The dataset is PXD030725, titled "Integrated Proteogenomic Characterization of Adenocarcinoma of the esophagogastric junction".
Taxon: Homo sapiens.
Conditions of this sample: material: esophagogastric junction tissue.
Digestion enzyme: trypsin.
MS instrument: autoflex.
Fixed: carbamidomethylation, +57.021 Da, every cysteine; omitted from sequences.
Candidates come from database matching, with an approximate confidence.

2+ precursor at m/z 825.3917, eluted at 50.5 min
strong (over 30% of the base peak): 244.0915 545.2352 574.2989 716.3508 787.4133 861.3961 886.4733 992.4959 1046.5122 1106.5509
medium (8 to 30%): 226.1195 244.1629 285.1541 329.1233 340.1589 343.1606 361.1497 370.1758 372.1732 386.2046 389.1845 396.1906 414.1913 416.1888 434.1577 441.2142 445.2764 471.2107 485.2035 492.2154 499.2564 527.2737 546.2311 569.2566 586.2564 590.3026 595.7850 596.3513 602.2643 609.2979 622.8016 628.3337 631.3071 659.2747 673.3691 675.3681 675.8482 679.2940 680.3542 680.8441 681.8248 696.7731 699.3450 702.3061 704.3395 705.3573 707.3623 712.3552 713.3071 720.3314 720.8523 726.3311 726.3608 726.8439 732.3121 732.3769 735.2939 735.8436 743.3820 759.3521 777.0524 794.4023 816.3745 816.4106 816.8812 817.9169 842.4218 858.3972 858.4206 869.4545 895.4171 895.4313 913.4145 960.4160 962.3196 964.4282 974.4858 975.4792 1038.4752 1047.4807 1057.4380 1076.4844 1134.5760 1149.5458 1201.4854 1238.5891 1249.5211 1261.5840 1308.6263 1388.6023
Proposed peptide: W(diox)GLGGTCVNVGCIPK (confidence 85%)
Mods: dioxidation on W1
Chemical formula: C70H112N20O22S2
Calculated mass: 1648.7701 Da
Precursor error: -0.8 ppm
Backbone bonds with an ion: 8 of 14
Observed mass: 1648.769 Da
Residues the ladder does not order: G2-L3, G4-T6, G11-I13, P14-K15
Peak assignments:
ion	m/z
y_2	244.1629
int(GLGG)	285.1541
b_3	389.1845
y_5	574.2989
b_6-H2O	586.2564
y_12-NH3 2+	622.8016
y_12 2+	631.3071
y_6	673.3691
y_14-H2O 2+	707.3623
y_14 2+	716.3508
y_7	787.4133
parent-H2O 2+	816.3745
parent-NH3 2+	816.8812
y_8-NH3	869.4545
y_8	886.4733
y_9	1046.5122
b_10	1076.4844
y_12	1261.5840
b_13-H2O	1388.6023